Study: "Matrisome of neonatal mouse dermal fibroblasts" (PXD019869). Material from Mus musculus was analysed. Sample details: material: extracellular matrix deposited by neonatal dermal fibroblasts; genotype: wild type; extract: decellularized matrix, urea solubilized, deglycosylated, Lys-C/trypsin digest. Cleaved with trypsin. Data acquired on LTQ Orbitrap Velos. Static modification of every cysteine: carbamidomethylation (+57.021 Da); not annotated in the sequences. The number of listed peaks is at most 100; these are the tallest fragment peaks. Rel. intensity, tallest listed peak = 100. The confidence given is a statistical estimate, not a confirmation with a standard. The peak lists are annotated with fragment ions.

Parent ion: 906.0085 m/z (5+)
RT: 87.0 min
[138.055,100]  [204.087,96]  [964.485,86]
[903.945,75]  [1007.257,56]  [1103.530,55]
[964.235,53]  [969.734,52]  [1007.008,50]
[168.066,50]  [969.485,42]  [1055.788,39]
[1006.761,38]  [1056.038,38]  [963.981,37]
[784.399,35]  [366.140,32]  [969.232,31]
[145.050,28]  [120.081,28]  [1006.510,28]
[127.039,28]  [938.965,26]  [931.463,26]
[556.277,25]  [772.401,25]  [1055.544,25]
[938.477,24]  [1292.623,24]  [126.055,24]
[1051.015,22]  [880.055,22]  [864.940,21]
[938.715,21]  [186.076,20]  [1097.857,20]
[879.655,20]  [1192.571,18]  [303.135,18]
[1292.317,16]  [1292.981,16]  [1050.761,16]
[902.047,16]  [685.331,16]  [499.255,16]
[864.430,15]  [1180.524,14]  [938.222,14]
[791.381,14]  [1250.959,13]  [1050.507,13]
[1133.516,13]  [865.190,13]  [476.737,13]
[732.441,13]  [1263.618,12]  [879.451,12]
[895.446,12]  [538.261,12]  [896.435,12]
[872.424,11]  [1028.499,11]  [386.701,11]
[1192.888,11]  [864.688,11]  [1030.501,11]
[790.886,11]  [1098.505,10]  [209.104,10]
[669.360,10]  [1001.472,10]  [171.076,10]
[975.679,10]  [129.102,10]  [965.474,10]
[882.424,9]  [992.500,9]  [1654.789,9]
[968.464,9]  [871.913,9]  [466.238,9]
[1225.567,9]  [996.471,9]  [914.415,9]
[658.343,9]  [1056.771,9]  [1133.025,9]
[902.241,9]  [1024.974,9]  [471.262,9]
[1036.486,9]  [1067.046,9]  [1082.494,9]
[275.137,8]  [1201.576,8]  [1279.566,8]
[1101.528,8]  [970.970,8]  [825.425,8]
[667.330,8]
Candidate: not identified